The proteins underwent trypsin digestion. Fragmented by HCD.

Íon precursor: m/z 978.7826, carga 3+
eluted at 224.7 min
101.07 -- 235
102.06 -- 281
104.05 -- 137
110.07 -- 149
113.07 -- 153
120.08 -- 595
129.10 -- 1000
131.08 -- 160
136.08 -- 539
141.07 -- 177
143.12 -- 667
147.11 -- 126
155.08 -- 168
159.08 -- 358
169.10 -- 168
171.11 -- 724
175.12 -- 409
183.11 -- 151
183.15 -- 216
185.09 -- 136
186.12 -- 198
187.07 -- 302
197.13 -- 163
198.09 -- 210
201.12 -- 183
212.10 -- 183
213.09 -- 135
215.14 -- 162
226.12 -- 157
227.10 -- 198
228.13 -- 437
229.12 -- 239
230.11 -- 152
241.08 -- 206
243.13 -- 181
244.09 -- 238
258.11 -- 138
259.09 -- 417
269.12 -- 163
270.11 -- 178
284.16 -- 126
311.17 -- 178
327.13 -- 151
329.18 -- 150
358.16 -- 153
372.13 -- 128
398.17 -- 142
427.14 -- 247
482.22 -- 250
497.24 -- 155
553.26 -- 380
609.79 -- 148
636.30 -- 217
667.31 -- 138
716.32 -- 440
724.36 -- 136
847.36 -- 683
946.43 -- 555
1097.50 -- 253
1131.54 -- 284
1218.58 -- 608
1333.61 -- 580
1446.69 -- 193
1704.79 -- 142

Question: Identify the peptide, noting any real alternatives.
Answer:
#1 VAGTGEGGLEEMVEELN(deam)SGKVMYAFC(cam)R	secure

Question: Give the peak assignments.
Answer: 102.06 is Imm-E; 104.05 is Imm-M; 120.08 is Imm-F; 131.08 is internal GT-CO; 136.08 is Imm-Y; 141.07 is internal GT-H2O; 143.12 is a2; 159.08 is internal GT; 171.11 is b2; 175.12 is y1; 186.12 is internal GK; 187.07 is internal GE; 201.12 is internal VE-CO; 212.10 is internal AGT-H2O; 215.14 is internal LE-CO; 228.13 is b3; 229.12 is internal VE; 230.11 is internal AGT; 241.08 is internal EE-H2O; 243.13 is internal LE; 244.09 is internal GEG; 259.09 is internal EE; 311.17 is b4-H2O; 329.18 is b4; 358.16 is internal VEE; 482.22 is y3; 497.24 is b6-H2O; 553.26 is y4; 609.79 is y10++; 667.31 is y11++; 716.32 is y5; 724.36 is b9-H2O; 847.36 is y6; 946.43 is y7; 1131.54 is y9; 1218.58 is y10; 1333.61 is y11; 1446.69 is y12